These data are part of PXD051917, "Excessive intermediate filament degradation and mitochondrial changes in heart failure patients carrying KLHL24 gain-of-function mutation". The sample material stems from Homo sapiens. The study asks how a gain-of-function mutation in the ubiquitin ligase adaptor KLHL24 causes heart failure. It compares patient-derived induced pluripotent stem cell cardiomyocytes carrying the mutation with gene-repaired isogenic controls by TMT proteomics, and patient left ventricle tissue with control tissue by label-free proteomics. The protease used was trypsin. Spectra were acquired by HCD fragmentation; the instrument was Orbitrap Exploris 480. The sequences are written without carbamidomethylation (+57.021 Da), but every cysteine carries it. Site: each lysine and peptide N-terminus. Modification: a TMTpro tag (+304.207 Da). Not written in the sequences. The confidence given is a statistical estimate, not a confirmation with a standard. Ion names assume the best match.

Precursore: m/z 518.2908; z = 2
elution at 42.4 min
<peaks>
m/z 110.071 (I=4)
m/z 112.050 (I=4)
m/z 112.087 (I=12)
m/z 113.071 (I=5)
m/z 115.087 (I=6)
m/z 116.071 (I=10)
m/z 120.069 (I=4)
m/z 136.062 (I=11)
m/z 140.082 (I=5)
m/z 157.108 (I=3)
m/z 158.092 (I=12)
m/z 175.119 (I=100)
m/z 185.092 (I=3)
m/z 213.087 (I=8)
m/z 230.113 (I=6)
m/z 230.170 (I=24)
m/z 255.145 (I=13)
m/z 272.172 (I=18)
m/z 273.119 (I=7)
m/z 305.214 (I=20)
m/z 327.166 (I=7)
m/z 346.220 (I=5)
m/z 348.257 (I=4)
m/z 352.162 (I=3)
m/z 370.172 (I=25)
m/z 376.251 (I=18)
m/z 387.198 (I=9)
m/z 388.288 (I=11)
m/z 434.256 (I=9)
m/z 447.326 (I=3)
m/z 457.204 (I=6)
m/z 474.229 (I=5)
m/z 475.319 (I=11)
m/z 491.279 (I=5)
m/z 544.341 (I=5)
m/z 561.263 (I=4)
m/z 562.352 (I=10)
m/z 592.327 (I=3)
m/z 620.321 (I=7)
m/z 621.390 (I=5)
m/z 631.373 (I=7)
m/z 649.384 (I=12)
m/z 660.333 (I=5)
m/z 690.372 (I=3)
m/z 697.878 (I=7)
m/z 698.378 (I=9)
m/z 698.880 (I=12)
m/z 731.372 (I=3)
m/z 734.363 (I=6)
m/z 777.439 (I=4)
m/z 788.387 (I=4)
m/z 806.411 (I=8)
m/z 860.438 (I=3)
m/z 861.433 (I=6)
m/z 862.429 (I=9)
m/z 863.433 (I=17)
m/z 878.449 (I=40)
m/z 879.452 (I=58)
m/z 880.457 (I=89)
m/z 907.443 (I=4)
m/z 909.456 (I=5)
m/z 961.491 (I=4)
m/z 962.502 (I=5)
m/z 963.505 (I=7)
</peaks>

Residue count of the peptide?
The peptide has 7 residues.

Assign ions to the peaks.
mz,ion
112.09,imm. R-NH3
157.11,y1-H2O
158.09,y1-NH3
175.12,y1
273.12,y2-NH3
305.21,tag ion
348.26,a1
370.17,y3-NH3
376.25,b1
387.20,y3
447.33,a2
457.20,y4-NH3
474.23,y4
475.32,b2
544.34,b3-H2O
561.26,y5
562.35,b3
621.39,a4
631.37,b4-H2O
649.38,b4
660.33,y6

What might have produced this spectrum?
AVSSPDR 99%

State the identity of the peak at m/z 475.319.
The peak at m/z 475.319 is the ion b2, which here means the first 2 residues (AV), charge 1+.

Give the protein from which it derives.
Butyrophilin subfamily 2 member A1 (BTN2A1, Q7KYR7), residues 433 to 439.

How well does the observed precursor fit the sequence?
Calc. m/z 518.2913, error -1.0 ppm.